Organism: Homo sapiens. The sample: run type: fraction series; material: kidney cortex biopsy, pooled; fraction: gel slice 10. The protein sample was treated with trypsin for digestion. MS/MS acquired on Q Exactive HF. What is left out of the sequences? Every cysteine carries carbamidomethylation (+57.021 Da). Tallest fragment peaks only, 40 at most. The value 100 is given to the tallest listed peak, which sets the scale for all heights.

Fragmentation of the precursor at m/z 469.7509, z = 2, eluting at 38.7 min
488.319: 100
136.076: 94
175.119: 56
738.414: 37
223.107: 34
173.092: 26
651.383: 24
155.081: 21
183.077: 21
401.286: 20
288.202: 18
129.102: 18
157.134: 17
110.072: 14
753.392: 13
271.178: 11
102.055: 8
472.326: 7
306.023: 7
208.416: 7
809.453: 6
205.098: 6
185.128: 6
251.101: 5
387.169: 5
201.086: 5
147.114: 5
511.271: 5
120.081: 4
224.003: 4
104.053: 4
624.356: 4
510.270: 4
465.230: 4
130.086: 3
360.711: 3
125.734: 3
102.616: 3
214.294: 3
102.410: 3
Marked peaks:
  175.119 y1
  288.202 y2
  401.286 y3
  488.319 y4
  651.383 y5
  738.414 y6
  809.453 y7
  201.086 b2
  271.178 y2-NH3
  183.077 b2-H2O
  102.055 a1
  173.092 a2
  223.107 int(SY-CO)
  251.101 int(SY)
  136.076 imm. Y
Sequence: EASYSLIR
Est. probability: 0.99
PTMs: none | Calculated monoisotopic mass: 937.4869 Da | Precursor error: +0.4 ppm | Intensity explained: 73% | Cleavages seen: 7 of 7 | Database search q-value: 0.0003 | Taxon: Homo sapiens | Residues whose order the peaks leave open: none